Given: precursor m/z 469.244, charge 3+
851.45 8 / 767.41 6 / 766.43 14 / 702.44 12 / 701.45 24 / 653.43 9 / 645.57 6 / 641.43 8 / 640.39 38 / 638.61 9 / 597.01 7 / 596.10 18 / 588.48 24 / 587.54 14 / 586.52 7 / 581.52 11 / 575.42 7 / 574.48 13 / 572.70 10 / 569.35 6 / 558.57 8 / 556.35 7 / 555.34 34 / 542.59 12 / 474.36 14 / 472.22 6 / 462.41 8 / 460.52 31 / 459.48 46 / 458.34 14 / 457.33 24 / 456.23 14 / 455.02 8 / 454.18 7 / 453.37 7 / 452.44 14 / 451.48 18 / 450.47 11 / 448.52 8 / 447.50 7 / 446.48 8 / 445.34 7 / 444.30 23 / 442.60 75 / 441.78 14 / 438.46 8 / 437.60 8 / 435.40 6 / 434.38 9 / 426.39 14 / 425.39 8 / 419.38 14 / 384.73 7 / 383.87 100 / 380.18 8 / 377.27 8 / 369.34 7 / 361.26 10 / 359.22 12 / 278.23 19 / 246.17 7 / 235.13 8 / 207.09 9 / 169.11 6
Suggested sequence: LMNLPAPNPDAPR
ID confidence: 0.99
Alternative assignments: none
PTMs: none
Molecular formula: C61H100N18O18S
Calculated monoisotopic mass: 1404.7184 Da
Share of listed intensity explained: 35%
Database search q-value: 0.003
Precursor neutral mass: 1404.710 Da
Residues the ladder does not order: L1-M2, P9-R13
Assignments: 555.34 -> y5, 278.23 -> y5^2, 766.43 -> y7, 383.87 -> y7^2, 419.38 -> y8^2, 581.52 -> y11^2, 359.22 -> b3, 472.22 -> b4, 569.35 -> b5, 640.39 -> b6, 369.34 -> b7^2, 851.45 -> b8, 426.39 -> b8^2, 444.30 -> a4, 556.35 -> y5 isotope, 641.43 -> b6 isotope, 767.41 -> y7 isotope

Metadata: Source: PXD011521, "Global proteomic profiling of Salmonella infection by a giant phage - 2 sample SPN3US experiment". Cleaved with trypsin. Source instrument: LTQ Orbitrap Velos. Fragment m/z values are accurate only to about 0.5.